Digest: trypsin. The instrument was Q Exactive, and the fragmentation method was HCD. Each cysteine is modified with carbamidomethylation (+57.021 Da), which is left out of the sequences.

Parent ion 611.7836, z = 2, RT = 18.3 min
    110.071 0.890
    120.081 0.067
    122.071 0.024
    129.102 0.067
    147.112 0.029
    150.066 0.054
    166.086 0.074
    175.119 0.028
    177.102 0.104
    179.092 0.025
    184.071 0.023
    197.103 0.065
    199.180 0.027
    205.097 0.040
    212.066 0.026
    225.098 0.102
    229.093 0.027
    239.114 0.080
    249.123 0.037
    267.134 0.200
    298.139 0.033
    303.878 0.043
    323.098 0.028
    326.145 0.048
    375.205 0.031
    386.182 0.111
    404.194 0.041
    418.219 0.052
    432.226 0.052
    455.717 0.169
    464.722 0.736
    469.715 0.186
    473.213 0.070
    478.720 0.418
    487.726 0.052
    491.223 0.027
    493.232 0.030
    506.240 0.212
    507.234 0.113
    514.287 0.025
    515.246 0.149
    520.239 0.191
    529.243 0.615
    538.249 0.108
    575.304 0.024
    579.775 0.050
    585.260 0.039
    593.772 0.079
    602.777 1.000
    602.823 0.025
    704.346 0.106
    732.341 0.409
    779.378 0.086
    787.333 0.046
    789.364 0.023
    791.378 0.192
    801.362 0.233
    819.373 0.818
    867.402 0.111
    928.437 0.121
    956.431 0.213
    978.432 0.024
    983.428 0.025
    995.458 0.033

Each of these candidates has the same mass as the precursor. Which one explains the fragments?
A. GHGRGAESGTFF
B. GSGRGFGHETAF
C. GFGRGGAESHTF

Choice C, GFGRGGAESHTF. The b and y ions that match come to 3 for A, 2 for B and 11 for C.

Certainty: 99%
Assigned peaks:
110.07	immonium H
120.08	immonium F
166.09	y1+
177.10	a2+
197.10	int(SH-CO)
205.10	b2+
225.10	int(SH)
239.11	int(HT)
249.12	y2-H2O+
267.13	y2+
326.15	int(SHT)
386.18	y3-H2O+
404.19	y3+
418.22	b4+
469.72	b10-H2O++
473.21	y4-H2O+
478.72	b10++
491.22	y4+
520.24	b11-H2O++
529.24	b11++
602.78	prec-H2O++
704.35	a8+
732.34	b8+
787.33	y8-H2O+
791.38	a9+
801.36	b9-H2O+
819.37	b9+
928.44	a10+
956.43	b10+